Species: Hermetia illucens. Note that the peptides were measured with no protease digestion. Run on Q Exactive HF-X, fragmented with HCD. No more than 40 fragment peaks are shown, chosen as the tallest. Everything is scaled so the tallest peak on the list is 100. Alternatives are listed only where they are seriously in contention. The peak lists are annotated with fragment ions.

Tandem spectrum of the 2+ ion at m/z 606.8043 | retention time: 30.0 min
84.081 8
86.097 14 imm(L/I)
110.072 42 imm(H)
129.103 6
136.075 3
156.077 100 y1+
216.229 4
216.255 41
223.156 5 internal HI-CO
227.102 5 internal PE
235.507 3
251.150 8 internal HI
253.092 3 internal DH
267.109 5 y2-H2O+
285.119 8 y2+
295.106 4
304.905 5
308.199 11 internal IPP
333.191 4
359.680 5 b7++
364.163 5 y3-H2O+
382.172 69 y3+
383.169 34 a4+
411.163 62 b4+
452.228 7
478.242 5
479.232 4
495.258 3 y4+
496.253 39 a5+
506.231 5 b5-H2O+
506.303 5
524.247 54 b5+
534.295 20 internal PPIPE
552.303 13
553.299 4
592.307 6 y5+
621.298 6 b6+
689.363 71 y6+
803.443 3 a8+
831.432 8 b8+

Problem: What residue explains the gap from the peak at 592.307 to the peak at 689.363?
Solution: A gap of 97.056 fits proline (P), residue mass 97.053.

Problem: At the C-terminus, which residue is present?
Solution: Histidine, H.

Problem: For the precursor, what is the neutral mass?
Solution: 1211.594 Da, found by subtracting 1.00728 from the m/z and multiplying the difference by 2.

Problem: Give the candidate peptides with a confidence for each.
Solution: {"TGDHIPPIPEH": "99%"}

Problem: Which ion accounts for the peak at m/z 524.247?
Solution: Ion b5+ is the peak at m/z 524.247: the first 5 residues (TGDHI), charge 1+.